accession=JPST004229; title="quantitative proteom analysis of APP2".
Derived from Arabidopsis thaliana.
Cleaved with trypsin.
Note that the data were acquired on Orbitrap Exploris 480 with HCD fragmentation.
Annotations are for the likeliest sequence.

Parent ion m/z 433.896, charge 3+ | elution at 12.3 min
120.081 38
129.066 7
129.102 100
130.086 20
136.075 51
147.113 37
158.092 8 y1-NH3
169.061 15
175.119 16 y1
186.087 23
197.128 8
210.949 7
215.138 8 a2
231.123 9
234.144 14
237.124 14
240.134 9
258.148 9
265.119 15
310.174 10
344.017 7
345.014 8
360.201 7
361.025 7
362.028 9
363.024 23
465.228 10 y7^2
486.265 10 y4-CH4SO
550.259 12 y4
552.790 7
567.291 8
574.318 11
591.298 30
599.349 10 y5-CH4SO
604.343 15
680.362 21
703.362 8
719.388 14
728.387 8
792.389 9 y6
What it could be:
1) IEKHELVEM(ox)R [good]
Modified residues: oxidation on M9
Formula: C55H94N16O18S
Monoisotopic mass: 1298.6653 Da
Intensity explained: 13%
Bond coverage: 4 of 9
Observed mass: 1298.666 Da
Residues whose order the peaks leave open: I1-K3, E5-L6, V7-M9